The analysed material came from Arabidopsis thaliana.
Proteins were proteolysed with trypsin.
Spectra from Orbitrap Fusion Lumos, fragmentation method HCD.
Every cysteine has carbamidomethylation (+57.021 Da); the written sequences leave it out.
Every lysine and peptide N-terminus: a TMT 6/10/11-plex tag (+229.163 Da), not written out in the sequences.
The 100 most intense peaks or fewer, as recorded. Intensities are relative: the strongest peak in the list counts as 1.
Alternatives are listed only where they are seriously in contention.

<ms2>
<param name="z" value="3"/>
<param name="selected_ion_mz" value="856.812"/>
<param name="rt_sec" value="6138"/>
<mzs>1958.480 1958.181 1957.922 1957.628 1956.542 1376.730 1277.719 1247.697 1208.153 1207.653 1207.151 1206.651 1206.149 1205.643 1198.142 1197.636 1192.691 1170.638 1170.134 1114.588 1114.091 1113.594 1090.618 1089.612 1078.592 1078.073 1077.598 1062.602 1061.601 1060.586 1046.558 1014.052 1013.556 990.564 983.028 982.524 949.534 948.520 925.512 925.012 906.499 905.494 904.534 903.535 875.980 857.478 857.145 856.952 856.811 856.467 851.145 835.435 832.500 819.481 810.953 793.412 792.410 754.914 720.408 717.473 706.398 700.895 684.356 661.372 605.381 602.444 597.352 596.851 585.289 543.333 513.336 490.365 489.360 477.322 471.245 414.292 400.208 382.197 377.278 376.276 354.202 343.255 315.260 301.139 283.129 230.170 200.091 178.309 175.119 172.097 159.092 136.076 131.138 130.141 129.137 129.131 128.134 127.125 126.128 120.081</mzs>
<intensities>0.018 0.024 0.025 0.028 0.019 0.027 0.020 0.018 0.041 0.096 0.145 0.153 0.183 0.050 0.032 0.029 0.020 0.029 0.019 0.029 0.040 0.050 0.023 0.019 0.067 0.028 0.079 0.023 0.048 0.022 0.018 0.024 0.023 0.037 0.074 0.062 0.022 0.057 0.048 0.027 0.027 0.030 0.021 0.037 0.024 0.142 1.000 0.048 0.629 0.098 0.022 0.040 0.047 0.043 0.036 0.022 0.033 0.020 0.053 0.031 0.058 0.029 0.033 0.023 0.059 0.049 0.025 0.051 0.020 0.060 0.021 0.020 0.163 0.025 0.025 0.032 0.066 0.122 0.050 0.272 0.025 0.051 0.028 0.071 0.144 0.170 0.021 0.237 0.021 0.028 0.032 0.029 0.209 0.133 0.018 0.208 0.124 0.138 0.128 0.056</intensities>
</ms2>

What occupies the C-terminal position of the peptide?
K (lysine).

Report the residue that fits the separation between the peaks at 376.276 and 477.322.
Observed 101.046, residue mass 101.048, matched to threonine (T).

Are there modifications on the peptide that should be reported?
Negative.

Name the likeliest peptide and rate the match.
LAEYLELWEKDDQTK (99%)

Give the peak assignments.
- tag reporter, 126.128
- tag reporter, 127.125
- tag reporter, 128.134
- tag reporter, 129.131
- tag reporter, 129.137
- tag reporter, 130.141
- tag reporter, 131.138
- imm. Y, 136.076
- imm. W, 159.092
- intact tag, 230.170
- a1, 315.260
- b1, 343.255
- y1, 376.276
- y1 13C, 377.278
- b2, 414.292
- y2, 477.322
- b3, 543.333
- y6^2, 596.851
- y6^2 13C, 597.352
- y3, 605.381
- y7^2, 661.372
- b4, 706.398
- y4, 720.408
- y9^2, 810.953
- b5, 819.481
- y5, 835.435
- parent^3, 856.811
- parent^3 13C, 857.145
- parent^3 13C2, 857.478
- b11^2, 925.012
- b11^2 13C, 925.512
- b6, 948.520
- b12^2, 982.524
- b12^2 13C, 983.028
- y12^2, 1013.556
- y12^2 13C, 1014.052
- b13^2, 1046.558
- b7, 1061.601
- b7 13C, 1062.602
- y13^2, 1078.073
- y14^2, 1113.594
- y14^2 13C, 1114.091
- y14^2 13C2, 1114.588
- y6, 1192.691
- b8, 1247.697
- b9, 1376.730

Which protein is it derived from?
3-hydroxyisobutyryl-CoA hydrolase-like protein 5 (At1g06550, Q9SHJ8), residues 43 to 57; number of other genes with the same peptide: 3.